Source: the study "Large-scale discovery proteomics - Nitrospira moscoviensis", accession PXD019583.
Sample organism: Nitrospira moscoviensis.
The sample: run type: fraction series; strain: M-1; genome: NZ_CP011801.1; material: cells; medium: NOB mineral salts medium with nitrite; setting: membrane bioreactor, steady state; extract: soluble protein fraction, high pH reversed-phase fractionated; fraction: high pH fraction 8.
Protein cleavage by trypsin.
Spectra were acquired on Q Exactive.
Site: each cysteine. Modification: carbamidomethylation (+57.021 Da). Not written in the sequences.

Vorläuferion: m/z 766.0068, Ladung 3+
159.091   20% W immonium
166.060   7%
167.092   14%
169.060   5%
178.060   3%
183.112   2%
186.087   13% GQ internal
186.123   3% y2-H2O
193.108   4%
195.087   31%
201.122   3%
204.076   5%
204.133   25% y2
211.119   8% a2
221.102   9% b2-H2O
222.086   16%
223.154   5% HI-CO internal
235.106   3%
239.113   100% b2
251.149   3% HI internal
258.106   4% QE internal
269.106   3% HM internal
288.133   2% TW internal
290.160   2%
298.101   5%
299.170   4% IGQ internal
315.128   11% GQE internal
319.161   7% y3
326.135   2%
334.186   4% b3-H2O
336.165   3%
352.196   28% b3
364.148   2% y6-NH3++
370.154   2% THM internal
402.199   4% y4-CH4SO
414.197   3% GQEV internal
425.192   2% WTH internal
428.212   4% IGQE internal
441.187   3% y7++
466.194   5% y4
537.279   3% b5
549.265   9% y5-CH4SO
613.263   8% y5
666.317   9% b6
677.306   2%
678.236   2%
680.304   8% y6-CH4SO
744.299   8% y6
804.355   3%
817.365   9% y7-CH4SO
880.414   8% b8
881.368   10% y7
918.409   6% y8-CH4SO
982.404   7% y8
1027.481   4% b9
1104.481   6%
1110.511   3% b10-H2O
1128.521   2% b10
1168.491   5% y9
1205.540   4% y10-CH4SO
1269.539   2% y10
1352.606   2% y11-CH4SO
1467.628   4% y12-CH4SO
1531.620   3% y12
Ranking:
* THIGQEVDFTWTHMFM[Oxidation]DGK, very high, 99%
Error: -4.5 ppm
Intensity explained: 77%
Bond coverage: 15 of 18
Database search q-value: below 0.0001
Organism: Nitrospira moscoviensis